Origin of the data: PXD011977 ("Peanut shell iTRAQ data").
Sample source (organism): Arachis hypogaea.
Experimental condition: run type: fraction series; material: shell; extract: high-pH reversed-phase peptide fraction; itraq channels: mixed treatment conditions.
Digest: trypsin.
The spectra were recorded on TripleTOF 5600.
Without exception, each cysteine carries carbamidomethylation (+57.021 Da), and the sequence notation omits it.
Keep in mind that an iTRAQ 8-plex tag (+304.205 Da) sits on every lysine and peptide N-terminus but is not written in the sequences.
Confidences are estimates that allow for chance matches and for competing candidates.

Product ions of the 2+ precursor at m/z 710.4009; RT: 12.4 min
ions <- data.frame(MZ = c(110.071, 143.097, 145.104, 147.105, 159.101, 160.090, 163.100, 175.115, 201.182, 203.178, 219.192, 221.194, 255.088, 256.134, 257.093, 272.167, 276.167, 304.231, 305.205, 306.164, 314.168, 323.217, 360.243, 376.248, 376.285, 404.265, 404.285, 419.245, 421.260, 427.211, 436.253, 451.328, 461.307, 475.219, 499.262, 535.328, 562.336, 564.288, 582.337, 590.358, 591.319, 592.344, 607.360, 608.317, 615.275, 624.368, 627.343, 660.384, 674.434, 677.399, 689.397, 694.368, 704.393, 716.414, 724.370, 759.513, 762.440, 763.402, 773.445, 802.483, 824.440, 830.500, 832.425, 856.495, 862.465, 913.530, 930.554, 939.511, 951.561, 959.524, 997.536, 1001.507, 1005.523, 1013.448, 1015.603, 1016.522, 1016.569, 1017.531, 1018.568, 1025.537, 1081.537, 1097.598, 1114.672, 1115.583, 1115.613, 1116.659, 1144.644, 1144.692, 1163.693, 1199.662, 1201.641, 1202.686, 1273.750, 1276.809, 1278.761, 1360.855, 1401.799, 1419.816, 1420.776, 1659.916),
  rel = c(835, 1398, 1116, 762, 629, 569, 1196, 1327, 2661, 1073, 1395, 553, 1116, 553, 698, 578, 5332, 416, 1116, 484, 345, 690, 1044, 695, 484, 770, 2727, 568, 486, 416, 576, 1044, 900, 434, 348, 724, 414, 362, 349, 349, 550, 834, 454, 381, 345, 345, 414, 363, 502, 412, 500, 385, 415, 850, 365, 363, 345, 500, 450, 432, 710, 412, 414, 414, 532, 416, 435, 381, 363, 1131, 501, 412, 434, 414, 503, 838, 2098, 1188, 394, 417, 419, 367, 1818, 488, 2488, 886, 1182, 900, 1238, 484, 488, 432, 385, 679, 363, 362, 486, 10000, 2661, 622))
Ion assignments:
ion	m/z
y2	276.167
a1	376.285
b1	404.285
b2	461.307
y5	591.319
y6	704.393
b5	716.414
y8	862.465
b7	930.554
y9	959.524
y10	1016.522
a9	1116.659
b9	1144.644
precursor	1419.816
Peptide: VGPTGLTVDTR 0.99
Molecular formula: C54[13C]7H106N17[15N]O20; Calculated mass: 1418.8036 Da; Matched intensity: 31%; Cleavages seen: 7 of 10; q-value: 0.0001; Stretches of unproven order: T4-G5, V8-D9, T10-R11